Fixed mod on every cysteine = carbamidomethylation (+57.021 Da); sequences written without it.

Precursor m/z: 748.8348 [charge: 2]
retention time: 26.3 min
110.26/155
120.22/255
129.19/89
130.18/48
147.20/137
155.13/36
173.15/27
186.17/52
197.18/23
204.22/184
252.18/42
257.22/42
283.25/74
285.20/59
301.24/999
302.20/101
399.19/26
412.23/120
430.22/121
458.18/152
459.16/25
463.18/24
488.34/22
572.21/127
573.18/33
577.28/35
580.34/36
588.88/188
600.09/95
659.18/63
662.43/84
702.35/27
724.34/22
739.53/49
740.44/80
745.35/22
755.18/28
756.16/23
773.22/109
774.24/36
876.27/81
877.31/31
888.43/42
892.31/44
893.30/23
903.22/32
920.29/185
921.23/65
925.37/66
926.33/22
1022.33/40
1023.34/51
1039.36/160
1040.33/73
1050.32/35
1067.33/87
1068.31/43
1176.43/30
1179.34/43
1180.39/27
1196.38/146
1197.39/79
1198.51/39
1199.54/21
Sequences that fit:
* (ac)-MFHNSNFFEPGK (0.99)
Modifications: acetylation on the N-terminus
Formula: C69H93N17O19S
Calculated mass: 1495.6554 Da
Error: -0.3 ppm
Taxon: Drosophila melanogaster
Ion assignments:
110.26/155 immonium H
120.22/255 immonium F
129.19/89 y_1-H2O
130.18/48 ?
147.20/137 y_1
155.13/36 ?
173.15/27 ?
186.17/52 y_2-H2O
197.18/23 ?
204.22/184 y_2
252.18/42 ?
257.22/42 ?
283.25/74 y_3-H2O
285.20/59 ?
301.24/999 y_3
302.20/101 ?
399.19/26 ?
412.23/120 y_4-H2O
430.22/121 y_4 or a_3
458.18/152 b_3
459.16/25 b_3 isotope
463.18/24 y_8++
488.34/22 ?
572.21/127 b_4
573.18/33 b_4 isotope
577.28/35 y_5
580.34/36 ?
588.88/188 y_10++
600.09/95 ?
659.18/63 b_5
662.43/84 y_11++
702.35/27 ?
724.34/22 y_6
739.53/49 ?
740.44/80 ?
745.35/22 a_6
755.18/28 b_6-H2O
756.16/23 ?
773.22/109 b_6
774.24/36 b_6 isotope
876.27/81 ?
877.31/31 ?
888.43/42 ?
892.31/44 a_7
893.30/23 ?
903.22/32 b_7-NH3
920.29/185 b_7
921.23/65 b_7 isotope
925.37/66 y_8
926.33/22 y_8 isotope
1022.33/40 y_9-NH3
1023.34/51 ?
1039.36/160 y_9
1040.33/73 y_9 isotope
1050.32/35 b_8-NH3
1067.33/87 b_8
1068.31/43 b_8 isotope
1176.43/30 y_10
1179.34/43 b_9-NH3
1180.39/27 b_9-NH3 isotope
1196.38/146 b_9
1197.39/79 b_9 isotope
1198.51/39 ?
1199.54/21 ?

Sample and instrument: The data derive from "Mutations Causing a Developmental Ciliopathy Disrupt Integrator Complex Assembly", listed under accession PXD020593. Species in the dataset: Drosophila melanogaster and Homo sapiens. Experimental condition: strain: S2. The proteins had been digested by trypsin. The measurements were made on Orbitrap Fusion. The fragment scans are low resolution (about ±0.5 m/z).